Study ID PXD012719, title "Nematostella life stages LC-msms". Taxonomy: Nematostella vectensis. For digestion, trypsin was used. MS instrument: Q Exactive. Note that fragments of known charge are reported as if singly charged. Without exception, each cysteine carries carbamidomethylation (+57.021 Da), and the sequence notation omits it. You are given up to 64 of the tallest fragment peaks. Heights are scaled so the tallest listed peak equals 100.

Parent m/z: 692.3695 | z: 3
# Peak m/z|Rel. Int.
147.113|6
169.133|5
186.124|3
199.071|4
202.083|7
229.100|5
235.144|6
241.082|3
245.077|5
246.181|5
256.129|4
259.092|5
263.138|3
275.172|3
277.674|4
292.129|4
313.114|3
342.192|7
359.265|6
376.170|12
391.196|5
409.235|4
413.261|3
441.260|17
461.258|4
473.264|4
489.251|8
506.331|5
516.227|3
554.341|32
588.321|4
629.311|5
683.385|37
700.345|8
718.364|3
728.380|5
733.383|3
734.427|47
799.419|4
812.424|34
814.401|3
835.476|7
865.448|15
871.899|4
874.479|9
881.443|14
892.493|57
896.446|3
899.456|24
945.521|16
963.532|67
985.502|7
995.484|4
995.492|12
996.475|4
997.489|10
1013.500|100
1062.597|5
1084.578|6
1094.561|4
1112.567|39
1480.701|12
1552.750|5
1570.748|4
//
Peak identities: y1 +K at 147.113, y2 +V at 246.181, y3 +I at 359.265, y4 +F at 506.331, y6 +PM at 734.427, y7 +T at 835.476, y8 +G at 892.493, y9 +A at 963.532, y10 +V at 1062.597, b3 +RGQ at 342.192, b4 +V at 441.260, b5 +L at 554.341, b5^2 at 277.674, b6 +E at 683.385, b7 +E at 812.424, b8 +S at 899.456, b9 +N at 1013.500, b10 +V at 1112.567, y7-18^2 at 409.235, y8-18 at 874.479, y9-18 at 945.521, y9-18^2 at 473.264, b8-18 at 881.443, b9-18 at 995.492, b9-17 at 996.475, b10-18 at 1094.561, b15-17 at 1552.750, a4 at 413.261, a9 at 985.502, a10 at 1084.578, int(SN) at 202.083, int(PM) at 229.100, int(EE-18) at 241.082, int(GTP) at 256.129, int(EE) at 259.092, int(PMF) at 376.170, int(PMFI) at 489.251, int(PMFIV) at 588.321
Proposed peptide: RGQVLEESNVAGTPMFIVK (prob. 99%)
PTMs: none | Precursor mass error: -0.7 ppm | Share of listed intensity explained: 83% | Cleavages seen: 15 of 18 | Neutral mass: 2074.087 Da